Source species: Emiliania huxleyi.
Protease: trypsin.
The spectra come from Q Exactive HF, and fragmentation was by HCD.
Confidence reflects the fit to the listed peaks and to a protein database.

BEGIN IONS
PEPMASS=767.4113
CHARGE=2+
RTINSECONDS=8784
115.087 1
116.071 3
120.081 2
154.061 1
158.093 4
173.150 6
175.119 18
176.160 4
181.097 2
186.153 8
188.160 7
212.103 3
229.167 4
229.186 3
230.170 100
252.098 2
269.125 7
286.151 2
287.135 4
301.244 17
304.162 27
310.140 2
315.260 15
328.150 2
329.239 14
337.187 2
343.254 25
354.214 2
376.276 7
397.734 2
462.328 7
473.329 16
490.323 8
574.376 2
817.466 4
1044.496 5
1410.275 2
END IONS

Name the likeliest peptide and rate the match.
#1 [TMT6plex]-LFPTEIANDER [99%]

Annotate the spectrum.
120.081 = Imm-F, 158.093 = y1-NH3, 175.119 = y1, 230.170 = cleaved tag, 286.151 = y2-H2O, 287.135 = y2-NH3, 304.162 = y2, 310.140 = internal PTE-H2O, 315.260 = a1, 328.150 = internal PTE, 343.254 = b1, 462.328 = a2, 490.323 = b2, 817.466 = b5, 1044.496 = y9

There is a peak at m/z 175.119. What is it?
The peak at m/z 175.119 belongs to y1, i.e. the last residue (R), charge 1+.

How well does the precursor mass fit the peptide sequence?
The expected m/z is 767.4092, making the error +2.8 ppm.

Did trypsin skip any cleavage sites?
The peptide contains none.